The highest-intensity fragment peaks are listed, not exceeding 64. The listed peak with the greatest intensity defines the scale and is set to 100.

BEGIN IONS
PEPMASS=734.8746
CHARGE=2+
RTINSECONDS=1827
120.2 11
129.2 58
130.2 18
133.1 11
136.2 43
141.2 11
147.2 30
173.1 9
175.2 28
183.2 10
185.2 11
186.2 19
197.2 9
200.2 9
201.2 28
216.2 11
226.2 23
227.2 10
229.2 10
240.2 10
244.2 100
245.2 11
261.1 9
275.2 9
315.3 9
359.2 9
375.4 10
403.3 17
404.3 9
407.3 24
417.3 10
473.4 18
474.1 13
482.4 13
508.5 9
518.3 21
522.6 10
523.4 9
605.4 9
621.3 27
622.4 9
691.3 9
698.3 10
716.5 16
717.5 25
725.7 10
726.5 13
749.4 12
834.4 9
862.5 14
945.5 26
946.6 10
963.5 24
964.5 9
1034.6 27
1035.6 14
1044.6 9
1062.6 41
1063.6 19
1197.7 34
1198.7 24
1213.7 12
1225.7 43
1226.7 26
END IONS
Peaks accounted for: 147.2 = y1 +K, 244.2 = y2 +P, 407.3 = y3 +Y, 621.3 = b5, 749.4 = b6 +Q, 375.4 = b6^2, 862.5 = b7 +L, 1062.6 = b9 +TV, 1225.7 = b10 +Y, 129.2 = y1-H2O, 226.2 = y2-H2O, 1044.6 = b9-H2O, 315.3 = a3, 1034.6 = a9, 1197.7 = a10, 482.4 = y8^2 or b8^2, 945.5 = b8-H2O or y8-H2O, 963.5 = y8 or b8, 136.2 = immonium Y, 622.4 = b5 isotope, 1063.6 = b9 isotope, 1226.7 = b10 isotope
First choice: ERGYDQLTVYPK (confidence 98%)
Modifications: none
Chemical formula: C66H101N17O21
Bond coverage: 6 of 11
Taxon: Exaiptasia diaphana
Observed mass: 1467.735 Da

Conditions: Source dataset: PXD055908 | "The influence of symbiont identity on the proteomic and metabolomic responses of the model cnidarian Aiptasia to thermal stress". Sample: Exaiptasia diaphana. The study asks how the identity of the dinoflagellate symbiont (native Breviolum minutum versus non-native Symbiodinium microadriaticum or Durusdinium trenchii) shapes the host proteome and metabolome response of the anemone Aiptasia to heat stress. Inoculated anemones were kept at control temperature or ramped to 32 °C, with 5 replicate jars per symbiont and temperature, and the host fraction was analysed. Sample conditions: material: host tissue fraction (symbionts removed). The proteins had been digested by trypsin. Acquisition details: instrument Orbitrap Fusion Lumos, fragmentation HCD. Expect fragment mass errors of up to 0.5 m/z.